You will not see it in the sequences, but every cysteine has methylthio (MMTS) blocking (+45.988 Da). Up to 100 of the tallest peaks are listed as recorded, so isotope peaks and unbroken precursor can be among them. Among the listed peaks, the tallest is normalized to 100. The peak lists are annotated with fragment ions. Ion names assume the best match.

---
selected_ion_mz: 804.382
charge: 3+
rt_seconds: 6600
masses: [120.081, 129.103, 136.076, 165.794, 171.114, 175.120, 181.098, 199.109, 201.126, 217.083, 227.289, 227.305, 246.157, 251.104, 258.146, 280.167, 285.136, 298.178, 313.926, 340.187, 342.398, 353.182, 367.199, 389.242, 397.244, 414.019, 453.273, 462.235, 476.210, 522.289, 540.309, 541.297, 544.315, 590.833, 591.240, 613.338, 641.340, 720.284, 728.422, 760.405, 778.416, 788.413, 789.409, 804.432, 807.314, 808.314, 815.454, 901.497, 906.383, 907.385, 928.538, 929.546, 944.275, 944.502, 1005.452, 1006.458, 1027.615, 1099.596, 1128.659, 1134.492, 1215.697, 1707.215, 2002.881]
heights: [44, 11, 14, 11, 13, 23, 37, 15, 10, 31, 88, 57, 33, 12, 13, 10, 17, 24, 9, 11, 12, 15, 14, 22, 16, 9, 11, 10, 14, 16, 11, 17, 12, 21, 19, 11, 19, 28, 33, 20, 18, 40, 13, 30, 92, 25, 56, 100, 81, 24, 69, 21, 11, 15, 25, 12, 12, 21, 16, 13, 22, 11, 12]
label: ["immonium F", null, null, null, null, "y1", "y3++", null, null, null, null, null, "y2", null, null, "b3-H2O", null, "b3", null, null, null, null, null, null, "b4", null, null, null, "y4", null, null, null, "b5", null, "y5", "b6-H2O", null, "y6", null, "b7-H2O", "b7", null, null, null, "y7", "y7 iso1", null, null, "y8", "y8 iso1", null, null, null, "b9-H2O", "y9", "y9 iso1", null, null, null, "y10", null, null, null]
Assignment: SPLVFSFPSVSEEVVSEDDDAR
Probability correct: 99%
Mods: none
Elemental formula: C105H159N25O40
Calculated monoisotopic mass: 2410.1176 Da
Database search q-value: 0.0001
Measured neutral mass: 2410.124 Da
Residues the ladder does not order: S1-L3, S6-F7, P8-E12

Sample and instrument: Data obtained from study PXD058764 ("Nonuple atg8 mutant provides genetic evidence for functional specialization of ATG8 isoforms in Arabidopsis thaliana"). Source organism: Arabidopsis thaliana. The sample: strain: Col-0; material: seedlings, 7-day-old; extract: streptavidin pull-down of biotinylated proteins, on-bead trypsin digest. Peptides were produced with trypsin as the protease. The peptide ions were fragmented by HCD; the mass spectrometer was Orbitrap Exploris 480.